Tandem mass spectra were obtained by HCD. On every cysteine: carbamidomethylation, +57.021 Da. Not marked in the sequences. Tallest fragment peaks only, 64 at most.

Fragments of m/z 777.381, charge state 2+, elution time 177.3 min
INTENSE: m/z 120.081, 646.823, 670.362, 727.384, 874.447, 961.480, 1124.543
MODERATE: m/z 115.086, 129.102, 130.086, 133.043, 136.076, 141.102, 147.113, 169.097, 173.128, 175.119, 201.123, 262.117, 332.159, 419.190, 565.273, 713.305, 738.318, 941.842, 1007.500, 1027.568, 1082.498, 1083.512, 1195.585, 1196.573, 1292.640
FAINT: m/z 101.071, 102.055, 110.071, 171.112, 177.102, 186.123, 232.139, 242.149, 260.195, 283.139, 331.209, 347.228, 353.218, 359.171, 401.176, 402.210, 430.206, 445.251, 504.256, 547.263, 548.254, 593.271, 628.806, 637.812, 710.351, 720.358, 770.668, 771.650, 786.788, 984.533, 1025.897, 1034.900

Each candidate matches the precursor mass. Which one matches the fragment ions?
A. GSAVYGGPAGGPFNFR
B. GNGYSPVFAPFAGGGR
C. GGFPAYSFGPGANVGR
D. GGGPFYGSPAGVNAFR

The answer is C, GGFPAYSFGPGANVGR. In terms of matched b and y ions, the counts are 1 for A, 2 for B, 17 for C and 2 for D.

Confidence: firm
Fragment ions: 727.38: y8, 961.48: y10, 1124.54: y11, 120.08: imm F, 646.82: y13^2, 874.45: y9, 670.36: y7, 169.10: int PA, 1292.64: y13, 1195.59: y12, 141.10: int PA-CO, 136.08: imm Y, 332.16: int PAY, 419.19: int PAYS, 565.27: a6, 175.12: y1, 262.12: b3, 232.14: y2, 359.17: b4, 430.21: b5, 637.81: y13-H2O^2, 283.14: int GPGA, 445.25: y4, 593.27: b6, 720.36: y14^2, 710.35: y8-NH3, 331.21: y3, 402.21: a5